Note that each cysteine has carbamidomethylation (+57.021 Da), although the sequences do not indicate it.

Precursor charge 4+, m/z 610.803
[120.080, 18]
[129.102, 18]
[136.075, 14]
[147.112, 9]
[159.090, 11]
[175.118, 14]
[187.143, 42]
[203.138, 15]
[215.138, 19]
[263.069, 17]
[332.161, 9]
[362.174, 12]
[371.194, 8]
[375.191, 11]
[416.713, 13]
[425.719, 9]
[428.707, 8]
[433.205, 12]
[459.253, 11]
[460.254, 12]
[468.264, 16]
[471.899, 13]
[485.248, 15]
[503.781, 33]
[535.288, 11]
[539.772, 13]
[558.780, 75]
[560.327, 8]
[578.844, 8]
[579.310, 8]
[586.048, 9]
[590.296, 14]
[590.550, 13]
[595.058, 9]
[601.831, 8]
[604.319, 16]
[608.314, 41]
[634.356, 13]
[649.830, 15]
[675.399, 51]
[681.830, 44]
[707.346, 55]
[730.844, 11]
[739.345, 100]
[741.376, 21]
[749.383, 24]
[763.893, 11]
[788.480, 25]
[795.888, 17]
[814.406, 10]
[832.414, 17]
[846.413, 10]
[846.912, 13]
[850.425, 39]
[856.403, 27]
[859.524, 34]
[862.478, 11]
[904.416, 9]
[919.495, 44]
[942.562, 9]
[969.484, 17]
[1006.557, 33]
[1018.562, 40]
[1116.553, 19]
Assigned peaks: 120.08 [immonium F]; 129.10 [b2 2+]; 136.08 [immonium Y]; 159.09 [immonium W]; 175.12 [y1]; 187.14 [int. TL-CO]; 215.14 [int. TL]; 263.07 [int. DM[Oxidation]]; 371.19 [y5 2+]; 375.19 [b6 2+]; 416.71 [b7-H2O 2+]; 425.72 [b7 2+]; 428.71 [y6 2+]; 485.25 [y7 2+]; 535.29 [b4]; 539.77 [b9 2+]; 558.78 [y8 2+]; 604.32 [y4]; 608.31 [y9 2+]; 634.36 [b5]; 649.83 [y10-CH4SO 2+]; 681.83 [y10 2+]; 707.35 [y11-CH4SO 2+]; 730.84 [y11-NH3 2+]; 739.35 [y11 2+]; 741.38 [y5]; 749.38 [b6]; 763.89 [y12-CH4SO 2+]; 795.89 [y12 2+]; 832.41 [b7-H2O]; 846.41 [y13 2+]; 846.91 [y13 2+ isotope]; 850.43 [b7]; 856.40 [y6]; 969.48 [y7]; 1116.55 [y8]
Peptide: KKYDVDTLDM[Oxidation]VFLDHWKDR
Conf.: very strong, 99%
PTMs: oxidation on M10 | Elemental formula: C110H166N28O33S | Monoisotopic mass: 2439.1893 Da | Intensity explained: 63% | From protein: Catechol O-methyltransferase (COMT, P21964) | Residues: 178-196

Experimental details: The analysed material came from Homo sapiens. The proteins underwent trypsin digestion. The technique used to fragment the peptides was HCD.